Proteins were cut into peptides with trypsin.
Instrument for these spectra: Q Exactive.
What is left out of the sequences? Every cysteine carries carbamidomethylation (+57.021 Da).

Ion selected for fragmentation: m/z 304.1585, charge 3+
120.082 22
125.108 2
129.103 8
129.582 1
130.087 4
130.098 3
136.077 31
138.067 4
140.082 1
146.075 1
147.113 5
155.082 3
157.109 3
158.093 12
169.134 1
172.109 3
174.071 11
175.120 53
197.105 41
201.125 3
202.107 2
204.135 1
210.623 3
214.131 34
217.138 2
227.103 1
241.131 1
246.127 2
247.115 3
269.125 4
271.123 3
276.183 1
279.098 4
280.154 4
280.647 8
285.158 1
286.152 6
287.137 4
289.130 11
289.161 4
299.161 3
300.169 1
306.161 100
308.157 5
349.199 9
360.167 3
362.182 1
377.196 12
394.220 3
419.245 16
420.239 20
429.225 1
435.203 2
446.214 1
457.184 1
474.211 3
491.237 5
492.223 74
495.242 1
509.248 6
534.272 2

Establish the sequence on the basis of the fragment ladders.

The precursor is at m/z 304.1585, its charge is 3+, and its neutral mass is 909.454 Da.

Reading the y ions from the C-terminus, with water plus a proton (19.018) as the start:
y1 175.120: +156.102 = R
y2 306.161: +131.041 = M
y3 419.245: +113.084 = L/I
y4 534.272: +115.027 = D
From: last y ion; to: whole peptide (MH+); difference: 376.19 = an open gap

For the b series, read from the N-terminus and start from a proton (1.007):
b2 214.131: +213.124 = perhaps G + R, or N + V (order unknown)
b3 377.196: +163.065 = Y
b4 492.223: +115.027 = D
(MH+ - H2O) less the final b ion: 400.23 = an open gap

These steps get as far as {213.124}YDLMR, leaving the gaps open. L = Leu or Ile.

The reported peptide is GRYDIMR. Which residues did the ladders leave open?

213.124: GR, 213.123 by calculation
Whole peptide: calculated 909.449 Da, measured 909.454.

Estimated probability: 99%
Peak annotations: 175.120 y1 | 306.161 y2 | 419.245 y3 | 534.272 y4 | 214.131 b2 | 377.196 b3 | 492.223 b4 | 157.109 y1-H2O | 158.093 y1-NH3 | 197.105 b2-NH3 | 360.167 b3-NH3 | 474.211 b4-H2O | 349.199 a3 | 279.098 YD internal | 435.203 RYD internal | 136.077 imm. Y